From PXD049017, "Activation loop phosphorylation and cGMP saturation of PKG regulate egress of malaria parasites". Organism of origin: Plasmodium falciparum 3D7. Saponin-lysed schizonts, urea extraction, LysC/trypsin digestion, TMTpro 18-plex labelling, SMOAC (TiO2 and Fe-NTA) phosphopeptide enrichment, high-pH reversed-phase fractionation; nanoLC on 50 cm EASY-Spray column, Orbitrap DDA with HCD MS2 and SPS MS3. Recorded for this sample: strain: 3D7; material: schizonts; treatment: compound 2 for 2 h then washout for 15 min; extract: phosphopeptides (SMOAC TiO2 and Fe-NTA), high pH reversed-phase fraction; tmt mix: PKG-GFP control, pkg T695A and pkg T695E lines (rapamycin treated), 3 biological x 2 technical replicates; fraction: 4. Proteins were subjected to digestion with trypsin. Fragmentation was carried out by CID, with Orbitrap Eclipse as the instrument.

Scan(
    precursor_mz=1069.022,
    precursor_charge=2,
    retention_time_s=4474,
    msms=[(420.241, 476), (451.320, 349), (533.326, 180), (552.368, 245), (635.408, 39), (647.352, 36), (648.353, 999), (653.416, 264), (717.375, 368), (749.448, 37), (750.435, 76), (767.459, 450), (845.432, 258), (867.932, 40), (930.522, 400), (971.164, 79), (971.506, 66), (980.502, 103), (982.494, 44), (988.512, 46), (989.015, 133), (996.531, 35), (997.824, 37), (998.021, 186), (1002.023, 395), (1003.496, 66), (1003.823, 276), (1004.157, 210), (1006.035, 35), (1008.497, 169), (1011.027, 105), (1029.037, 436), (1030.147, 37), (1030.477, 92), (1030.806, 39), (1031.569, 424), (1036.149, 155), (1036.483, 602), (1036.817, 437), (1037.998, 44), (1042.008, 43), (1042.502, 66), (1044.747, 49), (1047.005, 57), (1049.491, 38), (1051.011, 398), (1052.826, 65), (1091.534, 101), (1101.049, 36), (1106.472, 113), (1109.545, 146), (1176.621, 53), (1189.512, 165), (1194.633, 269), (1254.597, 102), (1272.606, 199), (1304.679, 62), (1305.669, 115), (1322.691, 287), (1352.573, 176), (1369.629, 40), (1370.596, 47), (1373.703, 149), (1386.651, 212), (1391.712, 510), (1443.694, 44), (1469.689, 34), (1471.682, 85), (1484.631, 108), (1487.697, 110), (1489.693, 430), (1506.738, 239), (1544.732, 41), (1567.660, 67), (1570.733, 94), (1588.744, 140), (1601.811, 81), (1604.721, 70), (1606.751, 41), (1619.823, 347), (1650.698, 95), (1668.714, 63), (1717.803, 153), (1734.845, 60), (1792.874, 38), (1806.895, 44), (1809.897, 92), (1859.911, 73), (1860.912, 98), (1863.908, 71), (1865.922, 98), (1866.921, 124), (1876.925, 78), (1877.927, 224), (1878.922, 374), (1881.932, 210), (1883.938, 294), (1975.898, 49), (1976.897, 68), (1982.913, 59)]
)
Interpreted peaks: 420.241: b1, 451.320: y1, 533.326: b2, 552.368: y2, 635.408: y3-H2O, 648.353: b3, 653.416: y3, 717.375: b4-H3PO4, 749.448: y4-H2O, 750.435: y4-NH3, 767.459: y4, 845.432: b5-H3PO4, 930.522: y5, 1008.497: b6-H3PO4, 1031.569: y6, 1106.472: b6, 1109.545: b7-H3PO4, 1176.621: y7-H2O, 1189.512: b7-H2O, 1194.633: y7, 1272.606: b8-H3PO4, 1304.679: y8-H2O, 1305.669: y8-NH3, 1322.691: y8, 1352.573: b8-H2O, 1370.596: b8, 1386.651: b9-H3PO4, 1391.712: y9-H3PO4, 1471.682: y9-H2O, 1484.631: b9, 1487.697: b10-H3PO4, 1489.693: y9, 1506.738: y10-H3PO4, 1567.660: b10-H2O, 1588.744: b11-H3PO4, 1604.721: y10, 1619.823: y11-H3PO4, 1668.714: b11-H2O, 1717.803: y11
Plausible peptides:
1. [TMTpro]-DIDS[Phospho]QYTYNTTK[TMTpro]: confident, 99%
PTMs: a TMTpro tag on the N-terminus, phosphorylation on S4 and a TMTpro tag on K12
Elemental formula: C78[13C]14H144N17[15N]4O34P
Calculated mass: 2136.0273 Da
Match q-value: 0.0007
Protein match: Mediator of RNA polymerase II transcription subunit 17, putative (PF3D7_0520200, Q8I3Q8)
Position in protein: 560-571
Order taken from the database: none